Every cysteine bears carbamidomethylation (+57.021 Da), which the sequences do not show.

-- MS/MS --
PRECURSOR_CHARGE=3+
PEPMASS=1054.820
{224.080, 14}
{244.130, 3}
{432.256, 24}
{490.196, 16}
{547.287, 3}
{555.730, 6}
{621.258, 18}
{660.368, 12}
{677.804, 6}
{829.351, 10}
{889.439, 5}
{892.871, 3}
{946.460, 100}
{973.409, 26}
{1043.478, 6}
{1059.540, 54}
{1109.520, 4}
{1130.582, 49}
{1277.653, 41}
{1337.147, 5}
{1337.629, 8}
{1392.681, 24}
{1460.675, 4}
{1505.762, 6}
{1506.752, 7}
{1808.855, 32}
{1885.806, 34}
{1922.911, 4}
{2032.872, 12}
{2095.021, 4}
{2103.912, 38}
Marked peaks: b2 at 244.130; y3 at 432.256; b4 at 490.196; y4 at 547.287; b10²⁺ at 555.730; b11²⁺ at 621.258; y5 at 660.368; b12²⁺ at 677.804; b15²⁺ at 829.351; y7 at 889.439; y8 at 946.460; b9 at 973.409; y9 at 1059.540; y10 at 1130.582; y11 at 1277.653; y24²⁺ at 1337.147; y12 at 1392.681; y13 at 1505.762; y16 at 1808.855; b17 at 1885.806; b18 at 2032.872; b19 at 2103.912
Leading candidate: KDMDSGTTHHMITSDLDFAIGNDIDREK
Posterior probability: 99%
Other candidates: nothing close
Mods: none
Monoisotopic mass: 3161.4394 Da
Intensity explained: 91%
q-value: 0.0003
From protein: Small ribosomal subunit protein uS13 (rps13p, A0A060HPB0)
Residues: 85-112
Protein's organism: Nitrososphaera viennensis
Stretches of unproven order: K1-D2, M3-D4, S5-H9, T13-D15, N22-D23, R26-K28

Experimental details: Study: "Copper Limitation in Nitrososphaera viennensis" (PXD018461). Derived from Nitrososphaera viennensis EN76. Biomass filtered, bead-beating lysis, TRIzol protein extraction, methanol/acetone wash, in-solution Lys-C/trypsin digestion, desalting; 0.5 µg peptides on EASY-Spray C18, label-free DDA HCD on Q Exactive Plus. Experimental condition: strain: EN76; material: cells; treatment: copper limitation (TETA chelator); time: 13 days; extract: TRIzol protein extract. The protein sample was treated with trypsin for digestion. Instrument for these spectra: Q Exactive Plus. Peaks come from MaxQuant's processed lists, in which most multiply charged fragments are given as 1+.